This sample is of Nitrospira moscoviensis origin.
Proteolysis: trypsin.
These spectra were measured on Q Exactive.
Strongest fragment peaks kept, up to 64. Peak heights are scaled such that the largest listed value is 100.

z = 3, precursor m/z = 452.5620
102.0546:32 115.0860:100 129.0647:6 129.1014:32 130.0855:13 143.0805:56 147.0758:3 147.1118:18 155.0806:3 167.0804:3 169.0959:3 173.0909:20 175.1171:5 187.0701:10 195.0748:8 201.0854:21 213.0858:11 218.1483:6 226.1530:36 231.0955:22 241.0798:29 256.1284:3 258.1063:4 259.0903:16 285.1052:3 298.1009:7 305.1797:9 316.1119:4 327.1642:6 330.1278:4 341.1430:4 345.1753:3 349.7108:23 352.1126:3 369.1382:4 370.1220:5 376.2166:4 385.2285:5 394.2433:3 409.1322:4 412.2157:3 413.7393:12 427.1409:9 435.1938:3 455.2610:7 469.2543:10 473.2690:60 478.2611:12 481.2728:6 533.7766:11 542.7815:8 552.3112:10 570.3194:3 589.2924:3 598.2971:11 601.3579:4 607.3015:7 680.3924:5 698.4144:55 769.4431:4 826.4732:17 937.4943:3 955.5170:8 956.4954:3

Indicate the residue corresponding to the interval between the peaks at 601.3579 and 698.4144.
Subtraction gives 97.0565, which matches the residue mass of proline (P) (97.0528).

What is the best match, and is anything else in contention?
AAEEEGAPKPASAK (secure, 99%)

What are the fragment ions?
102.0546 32 imm(E)
115.0860 100 a2+
129.0647 6 internal-GA
129.1014 32 y1-H2O+
130.0855 13 y1-NH3+
143.0805 56 b2+
147.0758 3 unassigned
147.1118 18 y1+
155.0806 3 unassigned
167.0804 3 unassigned
169.0959 3 internal-AP
173.0909 20 internal-AE-CO
175.1171 5 unassigned
187.0701 10 internal-EG
195.0748 8 unassigned
201.0854 21 internal-AE
213.0858 11 unassigned
218.1483 6 y2+
226.1530 36 internal-PK
231.0955 22 internal-EE-CO
241.0798 29 internal-EE-H2O
256.1284 3 internal-PAS
258.1063 4 internal-EGA
259.0903 16 internal-EE
285.1052 3 unassigned
298.1009 7 internal-EEG-H2O
305.1797 9 y3+
316.1119 4 internal-EEG
327.1642 6 internal-PASA
330.1278 4 internal-AEE
341.1430 4 unassigned
345.1753 3 unassigned
349.7108 23 y7++
352.1126 3 unassigned
369.1382 4 unassigned
370.1220 5 unassigned
376.2166 4 y4+
385.2285 5 y8++
394.2433 3 internal-APKP
409.1322 4 unassigned
412.2157 3 unassigned
413.7393 12 y9++
427.1409 9 unassigned
435.1938 3 unassigned
455.2610 7 y5-H2O+
469.2543 10 y10-H2O++
473.2690 60 y5+
478.2611 12 y10++
481.2728 6 internal-PKPAS
533.7766 11 y11-H2O++
542.7815 8 y11++
552.3112 10 internal-PKPASA
570.3194 3 unassigned
589.2924 3 unassigned
598.2971 11 y12-H2O++
601.3579 4 y6+
607.3015 7 y12++
680.3924 5 unassigned
698.4144 55 y7+
769.4431 4 unassigned
826.4732 17 y9+
937.4943 3 unassigned
955.5170 8 y10+
956.4954 3 unassigned